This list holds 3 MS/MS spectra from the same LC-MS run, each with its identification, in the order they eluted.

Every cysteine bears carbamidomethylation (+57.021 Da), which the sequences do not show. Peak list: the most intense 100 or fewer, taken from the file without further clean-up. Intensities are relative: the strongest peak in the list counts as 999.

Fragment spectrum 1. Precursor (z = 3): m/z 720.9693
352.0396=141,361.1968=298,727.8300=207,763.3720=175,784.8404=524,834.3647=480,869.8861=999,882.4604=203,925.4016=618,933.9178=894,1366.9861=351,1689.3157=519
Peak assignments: 361.20 y2 | 784.84 y12 2+ | 834.36 y13 2+ | 869.89 y14 2+ | 933.92 y15 2+ | 925.40 y15-NH3 2+
Possible peptides:
  M[Oxidation]M[Oxidation]QAVDEERYDEAAEWR	90%

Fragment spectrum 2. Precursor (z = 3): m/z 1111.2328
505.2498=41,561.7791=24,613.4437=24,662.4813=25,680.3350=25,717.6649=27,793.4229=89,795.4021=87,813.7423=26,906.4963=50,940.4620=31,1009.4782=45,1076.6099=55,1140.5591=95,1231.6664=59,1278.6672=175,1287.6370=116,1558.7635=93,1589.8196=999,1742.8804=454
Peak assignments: 680.34 y6 | 793.42 y7 | 906.50 y8 | 1076.61 y10 | 1278.67 y12 | 1589.82 y15 | 795.40 y15 2+ | 940.46 b9 | 1140.56 b11 | 1287.64 b12 | 1558.76 b15 | 1742.88 b17 | 1009.48 b10-H2O | 561.78 b11-H2O 2+
Possible peptides:
  RASENGPDLSIFVGDLAPDVSDAVLLETFAGR	90%

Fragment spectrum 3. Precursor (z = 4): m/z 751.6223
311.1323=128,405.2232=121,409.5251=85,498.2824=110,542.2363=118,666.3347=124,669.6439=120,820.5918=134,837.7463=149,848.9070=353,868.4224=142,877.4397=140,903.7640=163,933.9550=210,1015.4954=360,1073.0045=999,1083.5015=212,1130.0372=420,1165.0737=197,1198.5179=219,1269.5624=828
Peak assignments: 868.42 y7 | 1083.50 y9 | 1198.52 y10 | 1269.56 y11 | 848.91 y15 2+ | 933.96 y17 2+ | 1015.50 y18 2+ | 1073.00 y19 2+ | 1165.07 y21 2+
Possible peptides:
  YLQAQAAIDYGIADKIADSQDSSFEKR	90%

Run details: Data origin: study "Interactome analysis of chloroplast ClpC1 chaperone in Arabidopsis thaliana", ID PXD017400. Species: Arabidopsis thaliana. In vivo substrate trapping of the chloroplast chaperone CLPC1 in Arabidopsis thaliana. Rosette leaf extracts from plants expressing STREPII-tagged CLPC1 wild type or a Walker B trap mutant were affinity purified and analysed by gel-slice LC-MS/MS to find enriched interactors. Sample conditions: material: rosette leaf, StrepTactin affinity eluate. The sample was digested using trypsin. Acquired on Q Exactive.